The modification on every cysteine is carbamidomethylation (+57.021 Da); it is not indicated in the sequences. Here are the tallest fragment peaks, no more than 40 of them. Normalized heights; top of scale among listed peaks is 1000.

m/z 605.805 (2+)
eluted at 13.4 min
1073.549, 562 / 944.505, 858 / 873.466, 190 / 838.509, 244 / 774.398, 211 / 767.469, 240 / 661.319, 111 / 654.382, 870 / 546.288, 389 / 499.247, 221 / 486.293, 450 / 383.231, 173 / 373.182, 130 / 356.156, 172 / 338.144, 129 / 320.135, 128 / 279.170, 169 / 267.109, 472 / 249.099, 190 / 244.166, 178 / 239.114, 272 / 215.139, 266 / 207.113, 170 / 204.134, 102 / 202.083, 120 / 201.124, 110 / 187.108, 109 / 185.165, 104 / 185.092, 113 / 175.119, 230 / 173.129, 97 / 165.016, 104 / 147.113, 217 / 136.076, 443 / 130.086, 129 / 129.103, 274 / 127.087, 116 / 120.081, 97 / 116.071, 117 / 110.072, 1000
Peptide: HEAVIDEIER (confidence 99%)
Mods: none
Elemental formula: C51H83N15O19
Explained intensity: 46%
Source protein: Isocitrate lyase (ICL1, P28240)
Taxon: Saccharomyces cerevisiae
Cleavage: one end was not made by the enzyme
Assignments: 110.07 Imm-H | 175.12 y1 | 239.11 a2 | 249.10 b2-H2O | 267.11 b2 | 320.14 b3-H2O | 338.14 b3 | 546.29 y4 | 661.32 y5 | 774.40 y6 | 873.47 y7 | 944.51 y8 | 1073.55 y9

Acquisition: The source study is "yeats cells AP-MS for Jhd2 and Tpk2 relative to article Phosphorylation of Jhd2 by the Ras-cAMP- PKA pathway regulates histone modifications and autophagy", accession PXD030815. Material from Saccharomyces cerevisiae was analysed. The digesting enzyme was trypsin. Instrument used: Q Exactive HF. Fragmentation used: HCD.